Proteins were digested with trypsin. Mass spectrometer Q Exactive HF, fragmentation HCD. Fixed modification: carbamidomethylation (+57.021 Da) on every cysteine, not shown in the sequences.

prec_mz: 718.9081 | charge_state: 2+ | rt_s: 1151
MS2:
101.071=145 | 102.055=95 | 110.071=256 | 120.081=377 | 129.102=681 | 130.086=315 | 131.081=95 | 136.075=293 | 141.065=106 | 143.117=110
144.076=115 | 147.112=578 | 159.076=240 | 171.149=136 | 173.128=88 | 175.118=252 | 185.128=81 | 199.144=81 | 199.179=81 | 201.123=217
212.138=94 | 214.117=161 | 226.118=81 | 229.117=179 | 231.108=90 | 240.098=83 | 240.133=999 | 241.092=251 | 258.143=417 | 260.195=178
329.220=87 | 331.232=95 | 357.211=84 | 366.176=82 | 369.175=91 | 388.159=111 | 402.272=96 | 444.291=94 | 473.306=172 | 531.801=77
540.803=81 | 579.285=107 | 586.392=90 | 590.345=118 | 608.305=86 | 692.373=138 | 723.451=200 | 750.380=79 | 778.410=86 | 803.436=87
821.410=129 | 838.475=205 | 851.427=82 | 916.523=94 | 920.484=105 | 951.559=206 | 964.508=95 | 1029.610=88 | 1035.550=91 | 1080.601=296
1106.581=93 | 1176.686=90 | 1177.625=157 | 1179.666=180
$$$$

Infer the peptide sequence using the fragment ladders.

A precursor at m/z 718.9081 with charge 2+ means a neutral mass of 1435.802 Da.

y ladder as read from the C-terminus, with water plus a proton (19.018) as the base:
y1 147.112: +128.094 = K
y2 260.195: +113.083 = L/I
y3 331.232: +71.037 = A
y4 402.272: +71.040 = A
y5 473.306: +71.034 = A
y6 586.392: +113.086 = L/I
y7 723.451: +137.059 = H
y8 838.475: +115.024 = D
y9 951.559: +113.084 = L/I
y10 1080.601: +129.042 = E
y11 1179.666: +99.065 = V
Last y -> MH+ (whole peptide): 257.14 = a gap (could be E + K, or R + T, in either order)

The b-ion series, read from the N-terminus, with a start of 1.007 (one proton):
b2 159.076: +158.069 = a gap (could be A + S, or G + T, in either order)
b3 258.143: +99.067 = V
b4 357.211: +99.068 = V
b(n) 851.427: +494.216 = a gap that this step does not resolve
b(n) 964.508: +113.081 = L/I
b(n) 1035.550: +71.042 = A
b(n) 1106.581: +71.031 = A
b(n) 1177.625: +71.044 = A
Last b ion to whole peptide (MH+, less water): 241.17 = a gap (could be K + L/I, in either order)

Result: (158.069 Da)VVELDHLAAALK, incomplete where a mass is shown. L = Leu or Ile.

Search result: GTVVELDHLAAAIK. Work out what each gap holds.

- GT: calculated 158.069, observed 158.069
Total: 1435.803 Da calculated, 1435.802 Da from the precursor.

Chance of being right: 0.99
Annotation:
- E immonium, 102.055
- H immonium, 110.071
- y1-H2O, 129.102
- y1-NH3, 130.086
- a2, 131.081
- b2-H2O, 141.065
- y1, 147.112
- b2, 159.076
- internal VV-CO, 171.149
- internal TV-CO, 173.128
- internal LA, 185.128
- internal VV, 199.144
- internal TV, 201.123
- internal AAA, 214.117
- internal VE, 229.117
- b3-H2O, 240.133
- b3, 258.143
- y2, 260.195
- a4, 329.220
- y3, 331.232
- b4, 357.211
- internal LDH, 366.176
- y4, 402.272
- y5, 473.306
- y10-H2O 2+, 531.801
- y10 2+, 540.803
- y6, 586.392
- y11 2+, 590.345
- y7, 723.451
- y8, 838.475
- b8, 851.427
- y9, 951.559
- b9, 964.508
- b10, 1035.550
- y10, 1080.601
- b11, 1106.581
- b12, 1177.625
- y11, 1179.666